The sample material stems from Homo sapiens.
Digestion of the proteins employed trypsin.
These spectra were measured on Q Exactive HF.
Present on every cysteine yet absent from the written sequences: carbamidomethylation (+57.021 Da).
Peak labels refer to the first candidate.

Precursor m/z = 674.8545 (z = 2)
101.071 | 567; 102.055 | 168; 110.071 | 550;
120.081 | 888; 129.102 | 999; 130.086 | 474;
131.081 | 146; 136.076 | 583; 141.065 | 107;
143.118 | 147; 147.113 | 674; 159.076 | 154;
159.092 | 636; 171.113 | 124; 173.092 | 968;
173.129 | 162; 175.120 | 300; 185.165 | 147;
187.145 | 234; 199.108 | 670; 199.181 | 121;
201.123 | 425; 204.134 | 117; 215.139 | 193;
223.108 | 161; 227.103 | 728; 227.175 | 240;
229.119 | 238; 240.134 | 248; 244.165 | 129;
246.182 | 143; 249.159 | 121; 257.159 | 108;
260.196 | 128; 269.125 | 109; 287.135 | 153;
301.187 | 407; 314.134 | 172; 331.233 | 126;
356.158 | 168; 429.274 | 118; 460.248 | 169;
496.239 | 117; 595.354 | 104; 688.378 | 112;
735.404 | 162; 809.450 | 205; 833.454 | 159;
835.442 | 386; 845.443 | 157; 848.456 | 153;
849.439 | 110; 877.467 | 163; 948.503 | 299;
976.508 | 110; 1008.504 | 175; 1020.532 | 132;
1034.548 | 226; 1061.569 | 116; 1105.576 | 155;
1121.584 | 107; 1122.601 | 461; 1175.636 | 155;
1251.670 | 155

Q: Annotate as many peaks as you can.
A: 102.055 Imm-E, 120.081 Imm-F, 129.102 y1-H2O, 130.086 y1-NH3, 147.113 y1, 199.108 a2, 227.103 b2, 260.196 y2, 314.134 b3, 331.233 y3, 496.239 b5-H2O, 688.378 y6, 835.442 y7, 1105.576 y10-NH3, 1122.601 y10

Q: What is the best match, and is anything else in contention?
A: PESSIFIEDAIK
Confidence in the match: 99%

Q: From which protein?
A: Apolipoprotein L1 (APOL1, O14791), residues 62 to 73.

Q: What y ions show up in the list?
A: y1, y2, y3, y6, y7 and y10.